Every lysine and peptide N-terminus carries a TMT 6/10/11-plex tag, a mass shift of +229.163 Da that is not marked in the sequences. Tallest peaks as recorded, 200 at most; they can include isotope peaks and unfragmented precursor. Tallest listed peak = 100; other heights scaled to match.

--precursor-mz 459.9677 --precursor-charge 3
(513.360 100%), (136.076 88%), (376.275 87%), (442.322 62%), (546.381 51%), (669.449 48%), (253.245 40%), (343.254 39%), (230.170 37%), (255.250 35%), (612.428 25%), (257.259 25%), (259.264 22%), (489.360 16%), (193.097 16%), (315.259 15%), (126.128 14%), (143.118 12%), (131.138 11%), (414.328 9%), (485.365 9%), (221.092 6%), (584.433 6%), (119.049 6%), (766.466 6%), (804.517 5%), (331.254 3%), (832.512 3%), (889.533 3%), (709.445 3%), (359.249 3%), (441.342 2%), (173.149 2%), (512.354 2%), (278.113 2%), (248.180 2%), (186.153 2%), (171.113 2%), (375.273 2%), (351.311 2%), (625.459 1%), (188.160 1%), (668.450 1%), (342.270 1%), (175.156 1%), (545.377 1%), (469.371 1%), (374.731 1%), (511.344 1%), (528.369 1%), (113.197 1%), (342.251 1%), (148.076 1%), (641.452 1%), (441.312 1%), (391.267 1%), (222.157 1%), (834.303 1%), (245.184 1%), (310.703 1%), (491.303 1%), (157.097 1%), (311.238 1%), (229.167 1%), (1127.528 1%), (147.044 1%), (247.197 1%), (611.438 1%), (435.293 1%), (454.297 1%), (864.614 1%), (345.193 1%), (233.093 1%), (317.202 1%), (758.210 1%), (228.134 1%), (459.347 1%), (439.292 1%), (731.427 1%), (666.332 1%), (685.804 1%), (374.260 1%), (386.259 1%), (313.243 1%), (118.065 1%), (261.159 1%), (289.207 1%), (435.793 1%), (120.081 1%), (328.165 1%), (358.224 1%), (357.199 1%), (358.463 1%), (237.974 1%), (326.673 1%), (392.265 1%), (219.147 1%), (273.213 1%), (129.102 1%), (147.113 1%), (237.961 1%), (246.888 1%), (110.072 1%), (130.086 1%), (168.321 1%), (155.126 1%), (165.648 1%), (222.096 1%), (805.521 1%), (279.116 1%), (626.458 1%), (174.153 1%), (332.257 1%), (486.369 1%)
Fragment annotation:
376.275 → y1+
489.360 → y2+
245.184 → y2++
546.381 → y3+
709.445 → y4+
766.466 → y5+
343.254 → b1+
442.322 → b2+
513.360 → b3+
612.428 → b4+
669.449 → b5+
832.512 → b6+
889.533 → b7+
359.249 → y1-NH3+
528.369 → y3-H2O+
315.259 → a1+
414.328 → a2+
485.365 → a3+
584.433 → a4+
641.452 → a5+
804.517 → a6+
129.102 → int VG-CO
143.118 → int VA-CO
157.097 → int VG
171.113 → int VA
193.097 → int GY-CO
221.092 → int GY
228.134 → int AVG
278.113 → int GYG
136.076 → immonium Y
230.170 → intact tag
126.128 → reporter ion
131.138 → reporter ion
222.096 → int GY M+1
279.116 → int GYG M+1
486.369 → a3+ M+1
805.521 → a6+ M+1
Sequence: LVAVGYGIK (confident)
Modified residues: only the fixed ones | Mass error: +1.1 ppm | Explained intensity: 80% | Bond coverage: 8 of 8 | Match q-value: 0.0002 | Source protein: Translation elongation factor EF1B beta/delta subunit guanine nucleotide exchange domain-containing protein (KIW84_020638, A0A9D4Y628) | Residues: 173-181 | Organism: Pisum sativum | Order taken from the database: none

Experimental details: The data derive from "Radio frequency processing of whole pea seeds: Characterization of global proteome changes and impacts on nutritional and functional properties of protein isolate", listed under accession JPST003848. Sample from Lathyrus oleraceus subsp. oleraceus. Sample details: material: seed protein isolate. enzyme=trypsin. Instrument: Q Exactive.